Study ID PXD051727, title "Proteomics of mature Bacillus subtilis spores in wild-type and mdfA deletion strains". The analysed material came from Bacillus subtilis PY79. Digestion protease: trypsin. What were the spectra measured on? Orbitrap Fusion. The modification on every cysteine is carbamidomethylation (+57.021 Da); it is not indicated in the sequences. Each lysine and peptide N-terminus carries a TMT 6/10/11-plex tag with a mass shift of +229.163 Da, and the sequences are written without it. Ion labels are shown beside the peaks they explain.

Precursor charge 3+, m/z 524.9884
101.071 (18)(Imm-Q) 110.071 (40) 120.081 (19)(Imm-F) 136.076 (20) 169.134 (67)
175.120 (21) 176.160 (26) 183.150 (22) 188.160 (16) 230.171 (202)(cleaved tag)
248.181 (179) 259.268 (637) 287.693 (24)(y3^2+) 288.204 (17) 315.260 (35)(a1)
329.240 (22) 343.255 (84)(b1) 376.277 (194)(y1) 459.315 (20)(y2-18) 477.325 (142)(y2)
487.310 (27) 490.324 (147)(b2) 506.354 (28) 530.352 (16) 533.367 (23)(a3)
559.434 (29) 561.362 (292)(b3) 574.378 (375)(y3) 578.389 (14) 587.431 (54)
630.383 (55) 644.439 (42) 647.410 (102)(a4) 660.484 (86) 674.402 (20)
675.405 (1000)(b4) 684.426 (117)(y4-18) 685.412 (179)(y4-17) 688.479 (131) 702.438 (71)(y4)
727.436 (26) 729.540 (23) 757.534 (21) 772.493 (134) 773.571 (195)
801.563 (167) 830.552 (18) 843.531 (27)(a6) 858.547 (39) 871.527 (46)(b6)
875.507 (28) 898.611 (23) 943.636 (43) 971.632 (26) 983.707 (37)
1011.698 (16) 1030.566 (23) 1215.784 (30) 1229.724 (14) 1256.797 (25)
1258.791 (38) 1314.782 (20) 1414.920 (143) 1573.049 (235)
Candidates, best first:
#1 LFANPVQPTK (very high)
Theoretical neutral mass: 1571.9441 Da
Matched intensity: 52%
Backbone bonds with an ion: 8 of 9
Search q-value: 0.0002